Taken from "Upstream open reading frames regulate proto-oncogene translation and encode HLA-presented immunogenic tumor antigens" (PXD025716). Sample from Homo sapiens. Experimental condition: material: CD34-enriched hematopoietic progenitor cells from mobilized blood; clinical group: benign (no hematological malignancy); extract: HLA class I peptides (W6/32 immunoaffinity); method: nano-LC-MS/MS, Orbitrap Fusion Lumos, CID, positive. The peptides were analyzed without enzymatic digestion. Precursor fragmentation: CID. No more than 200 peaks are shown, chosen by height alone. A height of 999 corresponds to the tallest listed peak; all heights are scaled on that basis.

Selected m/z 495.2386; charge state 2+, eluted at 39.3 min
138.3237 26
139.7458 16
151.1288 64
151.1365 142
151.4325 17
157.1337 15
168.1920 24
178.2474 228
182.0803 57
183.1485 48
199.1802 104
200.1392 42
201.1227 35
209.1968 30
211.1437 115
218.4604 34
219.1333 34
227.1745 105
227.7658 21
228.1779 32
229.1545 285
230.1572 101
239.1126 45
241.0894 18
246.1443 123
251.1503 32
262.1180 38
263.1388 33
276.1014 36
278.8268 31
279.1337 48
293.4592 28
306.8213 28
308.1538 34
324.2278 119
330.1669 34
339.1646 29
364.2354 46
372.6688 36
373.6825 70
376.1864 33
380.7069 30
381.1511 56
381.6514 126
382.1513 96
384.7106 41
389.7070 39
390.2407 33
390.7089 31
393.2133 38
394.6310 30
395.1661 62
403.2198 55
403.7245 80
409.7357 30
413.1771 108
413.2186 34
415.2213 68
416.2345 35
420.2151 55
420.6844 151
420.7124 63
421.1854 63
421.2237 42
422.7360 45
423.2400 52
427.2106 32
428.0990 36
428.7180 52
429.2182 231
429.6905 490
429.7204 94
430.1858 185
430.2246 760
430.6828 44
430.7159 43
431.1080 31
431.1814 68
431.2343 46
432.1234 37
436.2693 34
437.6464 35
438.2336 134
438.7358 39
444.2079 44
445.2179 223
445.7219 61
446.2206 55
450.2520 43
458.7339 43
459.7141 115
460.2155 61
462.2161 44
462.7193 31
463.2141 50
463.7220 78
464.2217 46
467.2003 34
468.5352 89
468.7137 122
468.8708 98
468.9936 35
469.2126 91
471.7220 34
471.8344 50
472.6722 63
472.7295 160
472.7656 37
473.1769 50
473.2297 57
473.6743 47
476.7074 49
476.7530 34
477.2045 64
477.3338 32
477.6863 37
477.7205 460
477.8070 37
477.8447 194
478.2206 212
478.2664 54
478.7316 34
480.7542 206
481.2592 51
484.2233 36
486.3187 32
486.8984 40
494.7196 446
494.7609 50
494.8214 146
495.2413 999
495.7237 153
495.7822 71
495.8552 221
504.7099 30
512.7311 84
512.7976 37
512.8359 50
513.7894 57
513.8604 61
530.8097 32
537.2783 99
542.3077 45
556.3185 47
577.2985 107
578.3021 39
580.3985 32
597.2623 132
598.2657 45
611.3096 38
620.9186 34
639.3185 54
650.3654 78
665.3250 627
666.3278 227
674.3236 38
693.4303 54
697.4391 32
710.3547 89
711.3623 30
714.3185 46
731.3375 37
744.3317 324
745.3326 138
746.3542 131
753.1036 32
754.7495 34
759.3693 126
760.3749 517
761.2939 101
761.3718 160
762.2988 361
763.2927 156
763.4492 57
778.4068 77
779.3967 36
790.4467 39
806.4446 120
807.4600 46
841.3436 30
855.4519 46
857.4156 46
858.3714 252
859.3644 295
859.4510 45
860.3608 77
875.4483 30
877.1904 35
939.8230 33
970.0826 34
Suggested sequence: THSSPSFNL
ID confidence: 99%
Modified residues: none; Calculated monoisotopic mass: 988.4614 Da; Matched intensity: 19%; Cleavages seen: 5 of 8; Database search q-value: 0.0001; From protein: C-myc promoter-binding protein (DENND4A, Q7Z401); Position in protein: 1300-1308; Protein's organism: Homo sapiens; Stretches of unproven order: T1-H2, P5-S6
Assignments: 246.1443 y2; 393.2133 y3; 577.2985 y5; 239.1126 b2; 413.1771 b4; 597.2623 b6; 744.3317 b7; 372.6688 b7(2+); 858.3714 b8; 429.6905 b8(2+); 376.1864 y3-NH3; 463.2141 y4-NH3; 395.1661 b4-H2O; 841.3436 b8-NH3; 420.6844 b8-H2O(2+); 495.2413 prec(2+); 421.1854 b8-H2O(2+) 13C; 578.3021 y5 13C; 598.2657 b6 13C; 745.3326 b7 13C